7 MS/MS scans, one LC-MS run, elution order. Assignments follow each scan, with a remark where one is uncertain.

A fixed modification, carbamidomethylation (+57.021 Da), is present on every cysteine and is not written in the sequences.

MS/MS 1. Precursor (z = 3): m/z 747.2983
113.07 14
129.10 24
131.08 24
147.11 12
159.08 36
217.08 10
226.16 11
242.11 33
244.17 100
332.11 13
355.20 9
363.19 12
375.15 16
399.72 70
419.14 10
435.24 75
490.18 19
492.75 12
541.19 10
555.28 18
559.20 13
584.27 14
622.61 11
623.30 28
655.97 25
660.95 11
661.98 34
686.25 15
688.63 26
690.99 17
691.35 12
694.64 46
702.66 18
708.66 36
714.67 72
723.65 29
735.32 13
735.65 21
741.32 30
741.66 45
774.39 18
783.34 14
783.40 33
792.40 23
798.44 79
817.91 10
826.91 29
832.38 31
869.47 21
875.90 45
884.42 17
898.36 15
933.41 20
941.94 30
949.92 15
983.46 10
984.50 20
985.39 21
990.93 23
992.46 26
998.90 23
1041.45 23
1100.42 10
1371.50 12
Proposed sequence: KKGS(ph)LDSDNDDSDCPYSEK
How sure: low, 45%
Also possible: KKGSLDS(ph)DNDDSDCPYSEK, low, 45%
From protein: Electrogenic sodium bicarbonate cotransporter 1 (SLC4A4, Q9Y6R1)
Matched peaks (top candidate):
113.07 14 ?
129.10 24 b2²⁺
131.08 24 ?
147.11 12 y1
159.08 36 ?
217.08 10 ?
226.16 11 ?
242.11 33 ?
244.17 100 ?
332.11 13 ?
355.20 9 ?
363.19 12 y3
375.15 16 ?
399.72 70 ?
419.14 10 ?
435.24 75 ?
490.18 19 ?
492.75 12 ?
541.19 10 ?
555.28 18 ?
559.20 13 ?
584.27 14 ?
622.61 11 ?
623.30 28 y5
655.97 25 ?
660.95 11 ?
661.98 34 ?
686.25 15 ?
688.63 26 ?
690.99 17 ?
691.35 12 ?
694.64 46 ?
702.66 18 ?
708.66 36 ?
714.67 72 ?
723.65 29 ?
735.32 13 ?
735.65 21 ?
741.32 30 ?
741.66 45 ?
774.39 18 ?
783.34 14 y6
783.40 33 ?
792.40 23 ?
798.44 79 ?
817.91 10 ?
826.91 29 ?
832.38 31 ?
869.47 21 ?
875.90 45 ?
884.42 17 ?
898.36 15 y7
933.41 20 ?
941.94 30 ?
949.92 15 ?
983.46 10 ?
984.50 20 ?
985.39 21 y8
990.93 23 ?
992.46 26 ?
998.90 23 ?
1041.45 23 ?
1100.42 10 y9
1371.50 12 ?

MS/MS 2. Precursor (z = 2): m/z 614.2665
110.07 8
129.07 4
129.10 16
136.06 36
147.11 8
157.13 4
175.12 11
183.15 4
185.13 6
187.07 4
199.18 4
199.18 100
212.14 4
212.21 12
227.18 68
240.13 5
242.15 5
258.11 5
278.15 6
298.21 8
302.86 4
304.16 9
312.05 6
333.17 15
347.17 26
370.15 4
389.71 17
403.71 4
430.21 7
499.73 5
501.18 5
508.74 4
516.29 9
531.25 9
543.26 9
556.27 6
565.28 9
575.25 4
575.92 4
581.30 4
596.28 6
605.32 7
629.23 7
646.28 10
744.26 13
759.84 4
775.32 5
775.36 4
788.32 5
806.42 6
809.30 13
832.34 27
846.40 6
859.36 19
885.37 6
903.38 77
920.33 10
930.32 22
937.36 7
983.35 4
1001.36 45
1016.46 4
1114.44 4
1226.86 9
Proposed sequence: LLAGEDGTS(ph)ER
How sure: medium, 75%
Also possible: LLAGEDGT(ph)SER, very low, 20%
From protein: LIM and calponin homology domains-containing protein 1 (LIMCH1, Q9UPQ0)
Matched peaks (top candidate):
110.07 8 ?
129.07 4 int(AG)
129.10 16 ?
136.06 36 ?
147.11 8 ?
157.13 4 int(LA-CO)
175.12 11 y1
183.15 4 ?
185.13 6 int(LA)
187.07 4 int(GE)
199.18 4 ?
199.18 100 a2
212.14 4 ?
212.21 12 ?
227.18 68 b2
240.13 5 ?
242.15 5 int(LAG)
258.11 5 int(AGE)
278.15 6 ?
298.21 8 b3
302.86 4 ?
304.16 9 y2
312.05 6 ?
333.17 15 ?
347.17 26 ?
370.15 4 ?
389.71 17 ?
403.71 4 ?
430.21 7 ?
499.73 5 ?
501.18 5 y9²⁺
508.74 4 y10-H3PO4²⁺
516.29 9 ?
531.25 9 y5-H3PO4
543.26 9 ?
556.27 6 ?
565.28 9 precursor-H3PO4²⁺
575.25 4 ?
575.92 4 ?
581.30 4 ?
596.28 6 ?
605.32 7 ?
629.23 7 y5
646.28 10 y6-H3PO4
744.26 13 y6
759.84 4 ?
775.32 5 y7-H3PO4
775.36 4 ?
788.32 5 ?
806.42 6 ?
809.30 13 ?
832.34 27 y8-H3PO4
846.40 6 ?
859.36 19 ?
885.37 6 ?
903.38 77 y9-H3PO4
920.33 10 ?
930.32 22 y8
937.36 7 ?
983.35 4 y9-H2O
1001.36 45 y9
1016.46 4 y10-H3PO4
1114.44 4 y10
1226.86 9 ?

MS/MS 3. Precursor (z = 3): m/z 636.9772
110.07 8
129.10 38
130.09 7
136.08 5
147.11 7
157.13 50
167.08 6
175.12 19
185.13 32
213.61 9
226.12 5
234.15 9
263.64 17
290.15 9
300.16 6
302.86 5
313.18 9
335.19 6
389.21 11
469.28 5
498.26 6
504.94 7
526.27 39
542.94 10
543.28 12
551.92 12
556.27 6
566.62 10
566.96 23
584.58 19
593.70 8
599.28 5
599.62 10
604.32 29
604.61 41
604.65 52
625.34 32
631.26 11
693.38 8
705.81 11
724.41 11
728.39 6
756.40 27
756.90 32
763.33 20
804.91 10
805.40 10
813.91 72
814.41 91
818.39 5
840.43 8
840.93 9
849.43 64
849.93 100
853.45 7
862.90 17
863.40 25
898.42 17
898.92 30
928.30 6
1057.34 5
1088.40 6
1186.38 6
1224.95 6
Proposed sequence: IADGS(ph)VKREDIFYTSK
How sure: high, 99%
Share of listed intensity explained: 62%
Cleavages seen: 8 of 15
Stretches of unproven order: G4-S5, V6-F12
Matched peaks:
110.07 8 ?
129.10 38 y1-H2O
130.09 7 y1-NH3
136.08 5 immonium Y
147.11 7 y1
157.13 50 a2
167.08 6 ?
175.12 19 ?
185.13 32 b2
213.61 9 ?
226.12 5 ?
234.15 9 y2
263.64 17 ?
290.15 9 ?
300.16 6 b3
302.86 5 ?
313.18 9 ?
335.19 6 y3
389.21 11 ?
469.28 5 ?
498.26 6 y4
504.94 7 ?
526.27 39 ?
542.94 10 ?
543.28 12 ?
551.92 12 ?
556.27 6 ?
566.62 10 ?
566.96 23 ?
584.58 19 ?
593.70 8 ?
599.28 5 y15³⁺
599.62 10 y15³⁺ 13C
604.32 29 precursor-H3PO4³⁺
604.61 41 ?
604.65 52 precursor-H3PO4³⁺ 13C
625.34 32 ?
631.26 11 ?
693.38 8 y11²⁺
705.81 11 ?
724.41 11 ?
728.39 6 ?
756.40 27 y13-H3PO4²⁺
756.90 32 y13-H3PO4²⁺ 13C
763.33 20 ?
804.91 10 ?
805.40 10 ?
813.91 72 y14-H3PO4²⁺
814.41 91 y14-H3PO4²⁺ 13C
818.39 5 ?
840.43 8 ?
840.93 9 ?
849.43 64 y15-H3PO4²⁺
849.93 100 y15-H3PO4²⁺ 13C
853.45 7 ?
862.90 17 y14²⁺
863.40 25 y14²⁺ 13C
898.42 17 y15²⁺
898.92 30 y15²⁺ 13C
928.30 6 ?
1057.34 5 ?
1088.40 6 ?
1186.38 6 ?
1224.95 6 ?

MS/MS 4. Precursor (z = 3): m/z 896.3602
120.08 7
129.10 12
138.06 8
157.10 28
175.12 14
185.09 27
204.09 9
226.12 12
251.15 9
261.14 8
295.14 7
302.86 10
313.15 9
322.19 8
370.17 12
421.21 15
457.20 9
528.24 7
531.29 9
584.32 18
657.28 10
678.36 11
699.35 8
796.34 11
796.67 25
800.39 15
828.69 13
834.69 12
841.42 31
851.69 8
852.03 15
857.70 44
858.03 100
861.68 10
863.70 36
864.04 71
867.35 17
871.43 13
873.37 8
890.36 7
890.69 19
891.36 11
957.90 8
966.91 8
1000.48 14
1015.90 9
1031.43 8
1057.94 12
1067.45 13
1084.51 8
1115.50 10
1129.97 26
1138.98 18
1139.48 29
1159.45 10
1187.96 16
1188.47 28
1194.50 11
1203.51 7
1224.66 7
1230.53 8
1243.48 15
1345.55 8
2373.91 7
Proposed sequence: SPQGSAES(ph)TSSDKDDDEATDYVFR
How sure: very low, 30%
Also possible: SPQGSAESTSS(ph)DKDDDEATDYVFR, very low, 30%; SPQGSAESTS(ph)SDKDDDEATDYVFR, very low, 25%; SPQGSAEST(ph)SSDKDDDEATDYVFR, very low, 15%
From protein: Small G protein signaling modulator 1 (SGSM1, Q2NKQ1)
Matched peaks (top candidate):
120.08 7 immonium F
129.10 12 ?
138.06 8 ?
157.10 28 a2
175.12 14 y1
185.09 27 b2
204.09 9 ?
226.12 12 ?
251.15 9 ?
261.14 8 ?
295.14 7 b3-H2O
302.86 10 ?
313.15 9 b3
322.19 8 y2
370.17 12 b4
421.21 15 ?
457.20 9 b5
528.24 7 b6
531.29 9 ?
584.32 18 y4
657.28 10 b7
678.36 11 ?
699.35 8 y5
796.34 11 ?
796.67 25 ?
800.39 15 y6
828.69 13 ?
834.69 12 ?
841.42 31 ?
851.69 8 ?
852.03 15 ?
857.70 44 ?
858.03 100 ?
861.68 10 ?
863.70 36 precursor-H3PO4³⁺
864.04 71 precursor-H3PO4³⁺ 13C
867.35 17 y23³⁺
871.43 13 y7
873.37 8 ?
890.36 7 precursor-H2O³⁺
890.69 19 precursor-NH3³⁺
891.36 11 ?
957.90 8 ?
966.91 8 y17-H3PO4²⁺
1000.48 14 y8
1015.90 9 y17²⁺
1031.43 8 y18-H3PO4²⁺
1057.94 12 ?
1067.45 13 ?
1084.51 8 ?
1115.50 10 y9
1129.97 26 ?
1138.98 18 y21-H3PO4²⁺
1139.48 29 y21-H3PO4²⁺ 13C
1159.45 10 y20²⁺
1187.96 16 y21²⁺
1188.47 28 y21²⁺ 13C
1194.50 11 ?
1203.51 7 ?
1224.66 7 ?
1230.53 8 y10
1243.48 15 y22-NH3²⁺
1345.55 8 y11
2373.91 7 ?

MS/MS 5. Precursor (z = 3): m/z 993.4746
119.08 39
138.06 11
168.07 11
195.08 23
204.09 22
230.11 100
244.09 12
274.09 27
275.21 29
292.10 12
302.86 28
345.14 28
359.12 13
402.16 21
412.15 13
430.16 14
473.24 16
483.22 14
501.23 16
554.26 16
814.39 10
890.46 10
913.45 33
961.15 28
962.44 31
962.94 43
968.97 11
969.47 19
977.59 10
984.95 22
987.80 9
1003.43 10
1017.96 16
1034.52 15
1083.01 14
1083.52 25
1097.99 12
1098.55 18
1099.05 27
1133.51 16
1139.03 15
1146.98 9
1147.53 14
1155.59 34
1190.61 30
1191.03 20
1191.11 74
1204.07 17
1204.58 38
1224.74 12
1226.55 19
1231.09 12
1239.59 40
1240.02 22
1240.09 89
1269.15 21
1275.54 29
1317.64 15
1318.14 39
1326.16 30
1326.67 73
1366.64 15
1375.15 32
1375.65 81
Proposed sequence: TQDGVALEIQPLNS(ph)QEGIDNEEKDKK
How sure: fairly high, 90%
Share of listed intensity explained: 68%
Cleavages seen: 10 of 25
From protein: Plasma membrane calcium-transporting ATPase 4 (ATP2B4, P23634)
Stretches of unproven order: T1-Q2, I9-Q10, P11-D19, N20-D24
Matched peaks:
119.08 39 ?
138.06 11 ?
168.07 11 ?
195.08 23 ?
204.09 22 ?
230.11 100 b2
244.09 12 ?
274.09 27 ?
275.21 29 y2
292.10 12 ?
302.86 28 ?
345.14 28 b3
359.12 13 int(DNE)
402.16 21 b4
412.15 13 ?
430.16 14 ?
473.24 16 a5
483.22 14 b5-H2O
501.23 16 b5
554.26 16 b6-H2O
814.39 10 b8
890.46 10 y7
913.45 33 y16-H3PO4²⁺
961.15 28 ?
962.44 31 y16²⁺
962.94 43 y16²⁺ 13C
968.97 11 ?
969.47 19 ?
977.59 10 ?
984.95 22 ?
987.80 9 precursor-NH3³⁺
1003.43 10 ?
1017.96 16 y17-NH3²⁺
1034.52 15 ?
1083.01 14 y18²⁺
1083.52 25 y18²⁺ 13C
1097.99 12 ?
1098.55 18 y19-H3PO4²⁺
1099.05 27 y19-H3PO4²⁺ 13C
1133.51 16 ?
1139.03 15 y19-NH3²⁺
1146.98 9 ?
1147.53 14 y19²⁺
1155.59 34 ?
1190.61 30 y21-H3PO4²⁺
1191.03 20 ?
1191.11 74 y21-H3PO4²⁺ 13C
1204.07 17 y20²⁺
1204.58 38 y20²⁺ 13C
1224.74 12 ?
1226.55 19 ?
1231.09 12 y21-NH3²⁺
1239.59 40 y21²⁺
1240.02 22 ?
1240.09 89 y21²⁺ 13C
1269.15 21 ?
1275.54 29 ?
1317.64 15 y23²⁺
1318.14 39 y23²⁺ 13C
1326.16 30 y24-H3PO4²⁺
1326.67 73 y24-H3PO4²⁺ 13C
1366.64 15 y24-NH3²⁺
1375.15 32 y24²⁺
1375.65 81 y24²⁺ 13C

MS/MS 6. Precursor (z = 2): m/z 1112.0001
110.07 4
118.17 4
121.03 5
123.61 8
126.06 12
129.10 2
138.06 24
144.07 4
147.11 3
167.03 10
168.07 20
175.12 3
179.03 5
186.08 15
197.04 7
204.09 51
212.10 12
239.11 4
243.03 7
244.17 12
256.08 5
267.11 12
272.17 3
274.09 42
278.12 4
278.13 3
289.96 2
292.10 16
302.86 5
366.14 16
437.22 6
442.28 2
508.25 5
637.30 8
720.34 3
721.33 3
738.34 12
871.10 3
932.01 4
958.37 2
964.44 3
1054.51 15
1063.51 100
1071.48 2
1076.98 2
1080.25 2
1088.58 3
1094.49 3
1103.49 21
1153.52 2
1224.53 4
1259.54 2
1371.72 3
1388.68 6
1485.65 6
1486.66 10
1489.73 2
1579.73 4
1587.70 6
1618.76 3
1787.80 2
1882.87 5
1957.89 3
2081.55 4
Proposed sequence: HEGLAETPETSPESLSFS(ph)PK
How sure: low, 50%
Also possible: HEGLAETPETSPESLS(ph)FSPK, very low, 20%; HEGLAETPETSPES(ph)LSFSPK, very low, 15%
From protein: Ankyrin-2 (ANK2, Q01484)
Matched peaks (top candidate):
110.07 4 immonium H
118.17 4 ?
121.03 5 ?
123.61 8 ?
126.06 12 ?
129.10 2 y1-H2O
138.06 24 ?
144.07 4 ?
147.11 3 y1
167.03 10 ?
168.07 20 ?
175.12 3 ?
179.03 5 ?
186.08 15 ?
197.04 7 ?
204.09 51 ?
212.10 12 ?
239.11 4 a2
243.03 7 ?
244.17 12 y2
256.08 5 ?
267.11 12 b2
272.17 3 ?
274.09 42 ?
278.12 4 ?
278.13 3 ?
289.96 2 ?
292.10 16 ?
302.86 5 ?
366.14 16 ?
437.22 6 b4
442.28 2 ?
508.25 5 b5
637.30 8 b6
720.34 3 b7-H2O
721.33 3 ?
738.34 12 b7
871.10 3 ?
932.01 4 ?
958.37 2 ?
964.44 3 b9
1054.51 15 ?
1063.51 100 ?
1071.48 2 y9
1076.98 2 ?
1080.25 2 ?
1088.58 3 ?
1094.49 3 ?
1103.49 21 precursor-NH3²⁺
1153.52 2 ?
1224.53 4 ?
1259.54 2 ?
1371.72 3 ?
1388.68 6 ?
1485.65 6 y13
1486.66 10 y13 13C
1489.73 2 ?
1579.73 4 ?
1587.70 6 ?
1618.76 3 ?
1787.80 2 ?
1882.87 5 ?
1957.89 3 ?
2081.55 4 ?

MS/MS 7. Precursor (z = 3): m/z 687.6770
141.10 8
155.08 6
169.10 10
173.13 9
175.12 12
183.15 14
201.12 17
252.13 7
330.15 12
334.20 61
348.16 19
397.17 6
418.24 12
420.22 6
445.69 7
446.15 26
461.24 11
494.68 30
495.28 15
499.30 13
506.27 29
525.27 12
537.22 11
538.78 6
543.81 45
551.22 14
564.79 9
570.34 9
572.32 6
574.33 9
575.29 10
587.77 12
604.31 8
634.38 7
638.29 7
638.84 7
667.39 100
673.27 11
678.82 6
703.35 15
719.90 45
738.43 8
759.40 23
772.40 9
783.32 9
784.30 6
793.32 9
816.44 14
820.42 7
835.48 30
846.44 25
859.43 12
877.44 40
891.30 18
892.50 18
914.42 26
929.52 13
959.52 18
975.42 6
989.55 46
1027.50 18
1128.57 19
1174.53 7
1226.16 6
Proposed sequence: TSGPLS(ph)PPTGPPGPAPAGPAVR
How sure: low, 55%
Also possible: T(ph)SGPLSPPTGPPGPAPAGPAVR, very low, 20%; TS(ph)GPLSPPTGPPGPAPAGPAVR, very low, 20%
From protein: Tuberin (TSC2, P49815)
Matched peaks (top candidate):
141.10 8 int(PA-CO)
155.08 6 int(GP)
169.10 10 int(PA)
173.13 9 ?
175.12 12 y1
183.15 14 ?
201.12 17 ?
252.13 7 int(GPP)
330.15 12 ?
334.20 61 y7²⁺
348.16 19 ?
397.17 6 ?
418.24 12 y9²⁺
420.22 6 int(PPGPA)
445.69 7 ?
446.15 26 ?
461.24 11 ?
494.68 30 ?
495.28 15 y11²⁺
499.30 13 y5
506.27 29 ?
525.27 12 b6-H3PO4
537.22 11 ?
538.78 6 ?
543.81 45 y12²⁺
551.22 14 ?
564.79 9 ?
570.34 9 y6
572.32 6 y13²⁺
574.33 9 ?
575.29 10 ?
587.77 12 ?
604.31 8 ?
634.38 7 ?
638.29 7 ?
638.84 7 ?
667.39 100 y7
673.27 11 ?
678.82 6 ?
703.35 15 ?
719.90 45 y16²⁺
738.43 8 y8
759.40 23 ?
772.40 9 ?
783.32 9 ?
784.30 6 ?
793.32 9 ?
816.44 14 ?
820.42 7 b9-H3PO4
835.48 30 y9
846.44 25 ?
859.43 12 ?
877.44 40 b10-H3PO4
891.30 18 ?
892.50 18 y10
914.42 26 ?
929.52 13 ?
959.52 18 ?
975.42 6 b10
989.55 46 y11
1027.50 18 ?
1128.57 19 b13-H3PO4
1174.53 7 ?
1226.16 6 ?

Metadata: The sample was obtained from Homo sapiens. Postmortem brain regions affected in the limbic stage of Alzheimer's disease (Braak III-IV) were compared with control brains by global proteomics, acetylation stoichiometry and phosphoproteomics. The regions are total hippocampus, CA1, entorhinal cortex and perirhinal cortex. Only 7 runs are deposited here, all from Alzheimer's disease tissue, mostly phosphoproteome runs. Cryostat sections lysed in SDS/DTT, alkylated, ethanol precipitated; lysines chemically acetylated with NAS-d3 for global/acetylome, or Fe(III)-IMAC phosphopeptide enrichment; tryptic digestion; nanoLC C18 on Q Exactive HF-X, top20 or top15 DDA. Recorded for this sample: material: brain tissue, entorhinal cortex; clinical group: Alzheimer's disease (Braak stage III-IV); extract: Fe(III)-IMAC phosphopeptide enrichment. Proteins were cut into peptides with trypsin. The fragmentation method was HCD.